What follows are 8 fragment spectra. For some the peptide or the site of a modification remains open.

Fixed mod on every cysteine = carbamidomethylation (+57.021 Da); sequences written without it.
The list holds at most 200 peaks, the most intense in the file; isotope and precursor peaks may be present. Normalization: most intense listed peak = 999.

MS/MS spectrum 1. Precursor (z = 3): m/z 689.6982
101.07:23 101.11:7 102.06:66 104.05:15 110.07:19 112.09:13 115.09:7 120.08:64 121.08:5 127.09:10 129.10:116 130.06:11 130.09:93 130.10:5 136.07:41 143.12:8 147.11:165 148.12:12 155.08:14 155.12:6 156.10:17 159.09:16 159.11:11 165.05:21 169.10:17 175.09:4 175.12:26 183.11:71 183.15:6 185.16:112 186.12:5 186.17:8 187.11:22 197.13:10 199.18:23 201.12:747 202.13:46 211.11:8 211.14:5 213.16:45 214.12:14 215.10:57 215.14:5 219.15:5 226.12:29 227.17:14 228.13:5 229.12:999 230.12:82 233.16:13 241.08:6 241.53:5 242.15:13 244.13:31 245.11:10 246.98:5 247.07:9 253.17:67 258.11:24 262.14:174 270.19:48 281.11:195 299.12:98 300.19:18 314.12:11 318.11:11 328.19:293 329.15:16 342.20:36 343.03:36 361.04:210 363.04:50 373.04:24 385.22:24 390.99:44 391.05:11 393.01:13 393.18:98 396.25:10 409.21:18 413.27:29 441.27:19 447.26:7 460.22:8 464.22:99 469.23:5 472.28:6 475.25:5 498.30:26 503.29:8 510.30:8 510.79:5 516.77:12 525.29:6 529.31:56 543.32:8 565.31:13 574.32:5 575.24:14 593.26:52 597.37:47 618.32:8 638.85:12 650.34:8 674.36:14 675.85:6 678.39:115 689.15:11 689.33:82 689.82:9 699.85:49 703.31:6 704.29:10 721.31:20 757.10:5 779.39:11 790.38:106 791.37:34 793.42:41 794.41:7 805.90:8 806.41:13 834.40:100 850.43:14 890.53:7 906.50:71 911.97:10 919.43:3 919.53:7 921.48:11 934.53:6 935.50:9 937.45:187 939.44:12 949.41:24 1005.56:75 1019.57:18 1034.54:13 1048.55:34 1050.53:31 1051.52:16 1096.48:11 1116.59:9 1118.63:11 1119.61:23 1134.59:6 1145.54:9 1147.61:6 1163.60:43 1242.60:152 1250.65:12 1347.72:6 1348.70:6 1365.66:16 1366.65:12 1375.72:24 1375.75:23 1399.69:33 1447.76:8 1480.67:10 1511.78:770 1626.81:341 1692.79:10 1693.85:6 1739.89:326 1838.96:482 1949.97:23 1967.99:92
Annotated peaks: 147.11 [y1 +K], 262.14 [y2 +D], 393.18 [y3 +M], 464.22 [y4 +A], 593.26 [y5 +E], 721.31 [y6 +Q], 834.40 [y7 +I], 949.41 [y8 +D], 1626.81 [y14], 1739.89 [y15 +I], 1838.96 [y16 +V], 1967.99 [y17 +E], 229.12 [b2 +VE], 328.19 [b3 +V], 441.27 [b4 +I], 129.10 [y1-18], 130.09 [y1-17], 244.13 [y2-18], 245.11 [y2-17], 575.24 [y5-18], 703.31 [y6-18], 704.29 [y6-17], 211.11 [b2-18], 890.53 [b8-18], 201.12 [a2], 300.19 [a3], 413.27 [a4], 183.15 [internal PI-28], 185.16 [internal VI-28], 211.14 [internal PI], 213.16 [internal VI], 242.15 [internal IQ], 247.07 [internal MD], 258.11 [internal QE], 318.11 [internal AMD], 329.15 [internal QEA], 342.20 [internal EVI], 101.07 [immonium Q], 101.11 [immonium K], 102.06 [immonium E], 104.05 [immonium M], 148.12 [y1 isotope], 186.17 [internal VI-28 isotope], 202.13 [a2 isotope], 230.12 [b2 isotope]
Sequence: VEVID(+14.02)IKPPIDIQEAMDK
How sure: 0.35
Close rivals: VEVIDIK(+14.02)PPIDIQEAMDK, 0.25; VEVIDIKPPID(+14.02)IQEAMDK, 0.25
Same sequence; the site is what is uncertain.

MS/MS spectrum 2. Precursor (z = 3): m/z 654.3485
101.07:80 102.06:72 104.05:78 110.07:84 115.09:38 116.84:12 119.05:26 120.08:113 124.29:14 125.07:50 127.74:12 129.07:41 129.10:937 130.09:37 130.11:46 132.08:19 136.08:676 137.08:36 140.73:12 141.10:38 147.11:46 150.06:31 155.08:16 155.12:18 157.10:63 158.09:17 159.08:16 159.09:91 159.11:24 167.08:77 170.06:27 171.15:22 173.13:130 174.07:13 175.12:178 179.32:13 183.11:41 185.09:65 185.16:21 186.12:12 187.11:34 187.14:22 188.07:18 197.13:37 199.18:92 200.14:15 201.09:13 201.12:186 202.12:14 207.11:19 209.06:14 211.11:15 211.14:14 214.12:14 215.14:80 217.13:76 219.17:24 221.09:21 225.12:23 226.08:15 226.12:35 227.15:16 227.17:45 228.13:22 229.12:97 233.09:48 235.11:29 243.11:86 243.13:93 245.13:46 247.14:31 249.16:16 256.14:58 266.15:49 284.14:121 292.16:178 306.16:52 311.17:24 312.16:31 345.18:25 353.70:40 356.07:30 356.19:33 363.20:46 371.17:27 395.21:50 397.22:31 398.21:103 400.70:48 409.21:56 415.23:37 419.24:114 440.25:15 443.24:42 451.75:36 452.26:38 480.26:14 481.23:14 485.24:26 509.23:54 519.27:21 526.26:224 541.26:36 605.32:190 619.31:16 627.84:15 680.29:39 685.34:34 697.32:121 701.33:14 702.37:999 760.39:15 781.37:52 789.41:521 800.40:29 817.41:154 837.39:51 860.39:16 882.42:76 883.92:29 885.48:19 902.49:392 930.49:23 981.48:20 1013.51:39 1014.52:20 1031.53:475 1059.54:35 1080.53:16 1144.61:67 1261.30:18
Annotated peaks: no assignments
Sequence: none found

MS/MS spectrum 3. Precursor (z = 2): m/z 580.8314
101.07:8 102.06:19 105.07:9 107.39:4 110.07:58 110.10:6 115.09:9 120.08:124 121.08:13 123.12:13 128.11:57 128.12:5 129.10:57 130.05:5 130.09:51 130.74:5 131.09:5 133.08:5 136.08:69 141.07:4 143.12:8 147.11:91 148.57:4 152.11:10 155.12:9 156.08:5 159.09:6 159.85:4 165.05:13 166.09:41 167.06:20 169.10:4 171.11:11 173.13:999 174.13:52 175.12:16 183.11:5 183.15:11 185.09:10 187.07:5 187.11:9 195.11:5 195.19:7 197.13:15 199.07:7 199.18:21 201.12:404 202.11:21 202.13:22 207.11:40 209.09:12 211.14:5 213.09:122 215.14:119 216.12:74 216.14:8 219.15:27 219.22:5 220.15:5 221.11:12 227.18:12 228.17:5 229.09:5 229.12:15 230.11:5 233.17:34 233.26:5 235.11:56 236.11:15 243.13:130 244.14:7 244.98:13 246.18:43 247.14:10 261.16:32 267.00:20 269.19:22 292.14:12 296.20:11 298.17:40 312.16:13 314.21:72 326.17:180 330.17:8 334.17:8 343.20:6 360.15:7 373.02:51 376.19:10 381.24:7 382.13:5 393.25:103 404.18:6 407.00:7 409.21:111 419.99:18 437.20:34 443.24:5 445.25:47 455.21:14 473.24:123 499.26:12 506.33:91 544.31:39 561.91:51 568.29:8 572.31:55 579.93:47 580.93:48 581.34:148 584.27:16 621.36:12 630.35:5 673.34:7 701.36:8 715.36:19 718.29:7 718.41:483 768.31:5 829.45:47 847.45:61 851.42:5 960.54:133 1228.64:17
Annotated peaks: no assignments
Sequence: not identified

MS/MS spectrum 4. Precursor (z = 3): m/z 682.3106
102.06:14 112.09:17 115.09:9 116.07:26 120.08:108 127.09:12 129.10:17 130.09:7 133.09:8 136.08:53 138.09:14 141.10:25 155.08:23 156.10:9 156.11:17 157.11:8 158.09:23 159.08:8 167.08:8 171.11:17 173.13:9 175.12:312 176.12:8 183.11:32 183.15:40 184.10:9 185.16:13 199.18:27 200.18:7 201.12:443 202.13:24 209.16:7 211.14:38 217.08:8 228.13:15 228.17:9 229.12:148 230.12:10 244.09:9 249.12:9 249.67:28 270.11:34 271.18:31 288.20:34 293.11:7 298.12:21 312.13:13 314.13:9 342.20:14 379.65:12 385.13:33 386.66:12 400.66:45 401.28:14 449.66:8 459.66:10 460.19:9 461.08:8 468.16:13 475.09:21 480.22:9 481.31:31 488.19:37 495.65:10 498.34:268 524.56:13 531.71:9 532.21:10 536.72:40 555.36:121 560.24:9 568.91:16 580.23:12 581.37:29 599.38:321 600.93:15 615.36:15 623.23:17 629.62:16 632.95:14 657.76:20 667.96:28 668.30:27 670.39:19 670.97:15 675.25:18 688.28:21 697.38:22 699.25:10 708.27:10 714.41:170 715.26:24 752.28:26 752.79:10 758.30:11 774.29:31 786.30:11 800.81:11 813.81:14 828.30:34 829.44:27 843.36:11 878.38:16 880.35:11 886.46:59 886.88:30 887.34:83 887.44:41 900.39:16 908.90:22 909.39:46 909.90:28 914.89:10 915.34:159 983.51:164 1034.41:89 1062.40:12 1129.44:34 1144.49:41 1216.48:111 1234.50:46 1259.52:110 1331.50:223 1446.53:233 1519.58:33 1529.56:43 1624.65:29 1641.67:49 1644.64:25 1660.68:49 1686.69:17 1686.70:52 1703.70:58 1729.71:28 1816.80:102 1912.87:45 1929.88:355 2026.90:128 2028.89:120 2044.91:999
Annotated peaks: 175.12 [y1 +R], 288.20 [y2 +I], 401.28 [y3 +I], 498.34 [y4 +P], 249.67 [y4^2], 599.38 [y5 +T], 714.41 [y6 +D], 829.44 [y7 +D], 886.46 [y8 +G], 983.51 [y9 +P], 1703.70 [y14], 1816.80 [y15 +L], 908.90 [y15^2], 1929.88 [y16 +L], 229.12 [b2 +DL], 342.20 [b3 +L], 623.23 [b5 +NE(+37.95)], 786.30 [b6 +Y], 915.34 [b7 +E], 1062.40 [b8 +F], 1216.48 [b10 +PG], 1331.50 [b11 +D], 1446.53 [b12 +D], 1644.64 [b14 +TP], 157.11 [y1-18], 158.09 [y1-17], 271.18 [y2-17], 481.31 [y4-17], 581.37 [y5-18], 697.38 [y6-17], 1686.70 [y14-17], 843.36 [y14-18^2], 900.39 [y15-17^2], 1912.87 [y16-17], 1529.56 [b13-18], 201.12 [a2], 758.30 [a6], 887.34 [a7], 1034.41 [a8], 2044.91 [precursor], 127.09 [internal PG-28], 155.08 [internal PG], 183.15 [internal PI-28], 211.14 [internal PI], 217.08 [internal DT], 228.13 [internal LN], 270.11 [internal PGD], 293.11 [internal YE], 314.13 [internal DTP], 385.13 [internal PGDD], 102.06 [immonium E], 112.09 [immonium R-17], 120.08 [immonium F], 136.08 [immonium Y], 176.12 [y1 isotope], 202.13 [a2 isotope], 230.12 [b2 isotope]
Sequence: DLLNEYEFPGDDTPIIR plus a calcium ion in place of two protons (+37.947 Da), site not determined
How sure: 0.90

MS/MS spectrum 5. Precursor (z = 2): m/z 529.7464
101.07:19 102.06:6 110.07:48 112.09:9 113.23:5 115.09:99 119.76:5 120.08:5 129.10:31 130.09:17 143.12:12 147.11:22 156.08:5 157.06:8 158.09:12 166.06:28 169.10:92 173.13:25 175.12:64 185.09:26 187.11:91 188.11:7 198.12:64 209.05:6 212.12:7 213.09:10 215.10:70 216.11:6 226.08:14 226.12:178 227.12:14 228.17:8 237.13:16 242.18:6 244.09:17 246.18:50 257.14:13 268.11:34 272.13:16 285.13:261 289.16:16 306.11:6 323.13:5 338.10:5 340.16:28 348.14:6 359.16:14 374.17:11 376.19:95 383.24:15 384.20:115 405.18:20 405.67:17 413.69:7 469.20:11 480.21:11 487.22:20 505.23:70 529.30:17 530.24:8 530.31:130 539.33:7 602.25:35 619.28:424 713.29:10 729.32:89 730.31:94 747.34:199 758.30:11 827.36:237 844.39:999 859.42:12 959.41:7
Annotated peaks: no assignments
Sequence: none found

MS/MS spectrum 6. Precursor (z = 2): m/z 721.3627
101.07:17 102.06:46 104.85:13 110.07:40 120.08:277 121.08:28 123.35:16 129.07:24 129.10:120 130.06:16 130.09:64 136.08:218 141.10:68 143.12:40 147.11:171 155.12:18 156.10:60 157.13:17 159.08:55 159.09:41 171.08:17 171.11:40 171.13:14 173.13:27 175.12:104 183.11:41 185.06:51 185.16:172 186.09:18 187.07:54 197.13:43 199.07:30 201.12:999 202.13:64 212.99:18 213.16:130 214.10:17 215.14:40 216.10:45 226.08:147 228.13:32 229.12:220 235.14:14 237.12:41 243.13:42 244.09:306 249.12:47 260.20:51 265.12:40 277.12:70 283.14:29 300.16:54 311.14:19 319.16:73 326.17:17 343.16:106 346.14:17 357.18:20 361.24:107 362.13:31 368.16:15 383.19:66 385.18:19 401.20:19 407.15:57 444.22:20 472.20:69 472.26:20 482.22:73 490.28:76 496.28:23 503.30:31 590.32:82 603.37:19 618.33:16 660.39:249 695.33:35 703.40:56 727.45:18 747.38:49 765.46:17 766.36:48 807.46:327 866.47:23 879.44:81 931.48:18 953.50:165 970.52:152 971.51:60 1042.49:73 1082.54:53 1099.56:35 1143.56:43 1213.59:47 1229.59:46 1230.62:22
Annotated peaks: no assignments
Sequence: none found

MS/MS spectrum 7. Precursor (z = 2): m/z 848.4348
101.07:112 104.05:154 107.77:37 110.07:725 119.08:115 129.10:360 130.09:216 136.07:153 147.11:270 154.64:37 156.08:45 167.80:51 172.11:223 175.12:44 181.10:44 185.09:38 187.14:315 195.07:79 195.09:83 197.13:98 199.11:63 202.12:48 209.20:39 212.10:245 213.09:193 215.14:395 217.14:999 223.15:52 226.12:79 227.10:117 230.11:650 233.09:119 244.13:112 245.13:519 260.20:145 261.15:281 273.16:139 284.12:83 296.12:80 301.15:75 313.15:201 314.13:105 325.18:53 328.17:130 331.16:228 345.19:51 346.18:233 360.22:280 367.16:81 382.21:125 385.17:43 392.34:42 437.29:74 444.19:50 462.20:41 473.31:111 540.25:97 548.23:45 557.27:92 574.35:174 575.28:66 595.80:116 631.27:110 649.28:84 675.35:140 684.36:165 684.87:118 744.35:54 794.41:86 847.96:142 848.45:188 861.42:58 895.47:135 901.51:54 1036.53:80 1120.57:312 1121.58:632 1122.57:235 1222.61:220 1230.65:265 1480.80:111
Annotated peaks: 147.11 [y1 +K], 261.15 [y2 +N], 360.22 [y3 +V], 473.31 [y4 +I], 574.35 [y5 +T], 1121.58 [y10], 245.13 [b2 +ML], 346.18 [b3 +T], 575.28 [b5 +QT], 129.10 [y1-18], 130.09 [y1-17], 244.13 [y2-17], 328.17 [b3-18], 557.27 [b5-18], 217.14 [a2], 284.12 [internal PQ(+0.98)G], 313.15 [internal TQT-18], 331.16 [internal TQT], 385.17 [internal TPQ(+0.98)G], 548.23 [internal PQ(+0.98)GTY], 649.28 [internal PQ(+0.98)GTYT], 101.07 [immonium Q], 104.05 [immonium M], 136.07 [immonium Y]
Sequence: MLTQTPQ(+0.98)GTYTIVNK
How sure: 0.90

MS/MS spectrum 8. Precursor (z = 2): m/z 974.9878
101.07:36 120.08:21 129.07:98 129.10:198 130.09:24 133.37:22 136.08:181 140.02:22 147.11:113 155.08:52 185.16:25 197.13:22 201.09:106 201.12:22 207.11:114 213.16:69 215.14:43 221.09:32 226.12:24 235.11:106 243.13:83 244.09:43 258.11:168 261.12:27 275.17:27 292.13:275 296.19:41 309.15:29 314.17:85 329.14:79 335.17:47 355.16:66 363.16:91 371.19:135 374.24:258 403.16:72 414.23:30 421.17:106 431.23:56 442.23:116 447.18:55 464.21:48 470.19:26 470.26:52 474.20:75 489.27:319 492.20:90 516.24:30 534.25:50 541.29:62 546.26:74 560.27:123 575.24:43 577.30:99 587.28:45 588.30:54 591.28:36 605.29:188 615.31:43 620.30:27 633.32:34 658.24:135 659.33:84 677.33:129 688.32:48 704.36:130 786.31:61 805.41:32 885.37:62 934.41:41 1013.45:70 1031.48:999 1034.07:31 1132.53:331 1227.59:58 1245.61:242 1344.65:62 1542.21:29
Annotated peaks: 147.11 [y1 +K], 374.24 [y4 +GAV], 489.27 [y5 +N(+0.98)], 620.30 [y6 +M], 677.33 [y7 +G], 1031.48 [y11], 516.24 [y11^2], 1132.53 [y12 +T], 1245.61 [y13 +L], 235.11 [b2 +AY], 292.13 [b3 +G], 363.16 [b4 +A], 492.20 [b5 +E], 605.29 [b6 +L], 704.36 [b7 +V], 129.10 [y1-18], 130.09 [y1-17], 1227.59 [y13-18], 474.20 [b5-18], 587.28 [b6-18], 207.11 [a2], 335.17 [a4], 464.21 [a5], 577.30 [a6], 101.07 [internal GA-28], 129.07 [internal GA], 155.08 [internal PG], 185.16 [internal LV-28], 197.13 [internal LT-18], 201.09 [internal AE], 213.16 [internal LV], 215.14 [internal LT], 221.09 [internal YG], 226.12 [internal PGA], 243.13 [internal EL], 244.09 [internal N(+0.98)GA], 258.11 [internal GAE], 314.17 [internal AEL], 355.16 [internal PGAE], 371.19 [internal GAEL], 421.17 [internal YGAE], 136.08 [immonium Y]
Sequence: AYGAELVLTPGAEGMN(+0.98)GAVK
How sure: 0.99

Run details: Enzyme used for proteolysis: trypsin. The mass spectrometer was Q Exactive. Processing: isotope clusters collapsed and converted to charge 1; other peaks left as measured.